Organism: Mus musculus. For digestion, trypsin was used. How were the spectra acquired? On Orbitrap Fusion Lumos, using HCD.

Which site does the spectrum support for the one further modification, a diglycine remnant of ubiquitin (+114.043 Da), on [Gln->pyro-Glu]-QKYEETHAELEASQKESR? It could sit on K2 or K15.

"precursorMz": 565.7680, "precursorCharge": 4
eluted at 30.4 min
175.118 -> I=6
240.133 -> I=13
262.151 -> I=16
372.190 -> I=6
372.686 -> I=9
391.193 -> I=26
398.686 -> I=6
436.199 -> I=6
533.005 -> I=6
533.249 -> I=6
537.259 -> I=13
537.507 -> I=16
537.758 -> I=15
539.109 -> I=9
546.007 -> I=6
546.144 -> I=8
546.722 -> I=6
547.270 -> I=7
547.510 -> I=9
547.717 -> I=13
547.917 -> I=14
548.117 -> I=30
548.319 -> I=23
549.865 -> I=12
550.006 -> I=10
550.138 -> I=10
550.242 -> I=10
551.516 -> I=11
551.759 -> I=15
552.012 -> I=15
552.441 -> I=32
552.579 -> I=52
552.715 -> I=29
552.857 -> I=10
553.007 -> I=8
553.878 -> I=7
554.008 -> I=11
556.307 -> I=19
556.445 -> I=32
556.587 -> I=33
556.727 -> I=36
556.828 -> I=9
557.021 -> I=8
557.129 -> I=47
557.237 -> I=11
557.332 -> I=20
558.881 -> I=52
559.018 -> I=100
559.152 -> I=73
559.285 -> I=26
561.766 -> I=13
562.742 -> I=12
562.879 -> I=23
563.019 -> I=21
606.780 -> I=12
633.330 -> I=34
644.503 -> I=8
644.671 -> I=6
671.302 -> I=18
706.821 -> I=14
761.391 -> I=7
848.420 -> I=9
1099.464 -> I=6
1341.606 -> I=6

The modification is on K15: [Gln->pyro-Glu]-QKYEETHAELEASQK[GG]ESR. Take y4 at 633.330, b11++ at 671.302 and b12++ at 706.821: this evidence fits K15 and not K2.

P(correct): 0.99
Peak assignments: [(175.118, "y1"), (240.133, "b2"), (262.151, "y2"), (372.190, "y5-H2O++"), (372.686, "y5-NH3++"), (391.193, "y3"), (550.242, "b9++"), (606.780, "b10++"), (633.330, "y4"), (671.302, "b11++"), (706.821, "b12++"), (761.391, "y5"), (848.420, "y6"), (1099.464, "b9"), (1341.606, "b11")]